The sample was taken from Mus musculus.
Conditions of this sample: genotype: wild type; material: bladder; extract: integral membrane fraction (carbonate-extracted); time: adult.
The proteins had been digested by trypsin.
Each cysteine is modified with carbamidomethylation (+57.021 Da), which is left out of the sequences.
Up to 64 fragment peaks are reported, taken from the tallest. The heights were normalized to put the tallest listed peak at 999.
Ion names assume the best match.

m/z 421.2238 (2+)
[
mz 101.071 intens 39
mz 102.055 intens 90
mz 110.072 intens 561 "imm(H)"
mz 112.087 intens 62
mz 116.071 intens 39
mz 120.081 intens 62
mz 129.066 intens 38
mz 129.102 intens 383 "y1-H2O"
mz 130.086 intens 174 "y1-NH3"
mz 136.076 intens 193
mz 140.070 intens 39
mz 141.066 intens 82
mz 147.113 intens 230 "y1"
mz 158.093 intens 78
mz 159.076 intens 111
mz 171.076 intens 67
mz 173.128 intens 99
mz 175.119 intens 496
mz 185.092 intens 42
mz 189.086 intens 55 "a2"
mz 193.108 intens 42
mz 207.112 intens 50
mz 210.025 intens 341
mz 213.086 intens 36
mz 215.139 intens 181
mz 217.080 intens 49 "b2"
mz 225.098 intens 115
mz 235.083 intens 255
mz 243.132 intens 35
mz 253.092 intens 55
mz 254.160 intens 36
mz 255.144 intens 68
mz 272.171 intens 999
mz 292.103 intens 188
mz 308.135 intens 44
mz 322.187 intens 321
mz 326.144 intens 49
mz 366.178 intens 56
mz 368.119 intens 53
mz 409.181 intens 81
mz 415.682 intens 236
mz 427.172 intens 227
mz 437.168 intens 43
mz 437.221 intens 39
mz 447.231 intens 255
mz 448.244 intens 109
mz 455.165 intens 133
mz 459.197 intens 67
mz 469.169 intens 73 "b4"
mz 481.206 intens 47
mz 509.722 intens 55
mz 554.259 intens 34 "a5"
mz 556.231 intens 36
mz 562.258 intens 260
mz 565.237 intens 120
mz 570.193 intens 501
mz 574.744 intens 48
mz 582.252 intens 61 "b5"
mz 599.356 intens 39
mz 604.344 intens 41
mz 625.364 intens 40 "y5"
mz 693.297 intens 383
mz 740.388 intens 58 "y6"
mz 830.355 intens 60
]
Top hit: TDDHIIK
Confidence: fairly confident
Theoretical neutral mass: 840.4341 Da
Error: -1.3 ppm
Share of listed intensity explained: 19%
Taxon: Mus musculus
Neutral mass: 840.433 Da
Order not shown by the fragments: D3-H4
Another precursor seems to contribute: IETSHMDGTNR, charge 3, m/z 420.86; its peaks: y1 175.12, b2 243.13, y4 447.23, y5 562.26, y6 693.30, y7 830.36